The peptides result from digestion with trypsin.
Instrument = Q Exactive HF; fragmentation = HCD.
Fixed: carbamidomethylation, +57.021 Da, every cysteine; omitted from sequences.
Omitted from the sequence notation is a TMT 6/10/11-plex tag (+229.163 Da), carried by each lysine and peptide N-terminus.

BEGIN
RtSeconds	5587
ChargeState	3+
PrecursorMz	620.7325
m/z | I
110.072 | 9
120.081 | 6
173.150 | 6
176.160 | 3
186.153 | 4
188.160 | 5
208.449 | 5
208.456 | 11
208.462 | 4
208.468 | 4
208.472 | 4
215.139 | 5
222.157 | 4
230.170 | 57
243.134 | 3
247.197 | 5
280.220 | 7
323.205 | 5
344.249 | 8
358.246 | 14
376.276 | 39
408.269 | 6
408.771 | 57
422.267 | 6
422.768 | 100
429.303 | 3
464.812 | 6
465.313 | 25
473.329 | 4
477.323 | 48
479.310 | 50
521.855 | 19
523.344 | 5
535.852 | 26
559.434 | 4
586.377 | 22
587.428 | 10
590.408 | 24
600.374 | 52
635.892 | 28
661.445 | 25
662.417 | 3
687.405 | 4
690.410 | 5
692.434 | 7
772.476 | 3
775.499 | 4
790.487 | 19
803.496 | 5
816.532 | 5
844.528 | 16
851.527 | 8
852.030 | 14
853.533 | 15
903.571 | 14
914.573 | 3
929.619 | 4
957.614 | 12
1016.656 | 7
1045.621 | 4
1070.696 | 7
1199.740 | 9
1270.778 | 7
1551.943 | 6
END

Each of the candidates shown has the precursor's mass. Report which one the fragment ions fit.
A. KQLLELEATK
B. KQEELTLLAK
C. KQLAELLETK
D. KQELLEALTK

It is D, KQELLEALTK. Matched b and y ions by option: 8 for A, 6 for B, 5 for C and 20 for D.

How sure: 0.99
Fragment ions: 215.139: internal LT | 230.170: tag ion | 243.134: internal EL | 358.246: b2(2+) | 376.276: y1 | 422.768: b3(2+) | 477.323: y2 | 479.310: b4(2+) | 535.852: b5(2+) | 559.434: a1 | 587.428: b1 | 590.408: y3 | 600.374: b6(2+) | 635.892: b7(2+) | 661.445: y4 | 692.434: b8(2+) | 772.476: y5-H2O | 790.487: y5 | 816.532: a3 | 844.528: b3 | 903.571: y6 | 929.619: a4 | 957.614: b4 | 1016.656: y7 | 1070.696: b5 | 1199.740: b6 | 1270.778: b7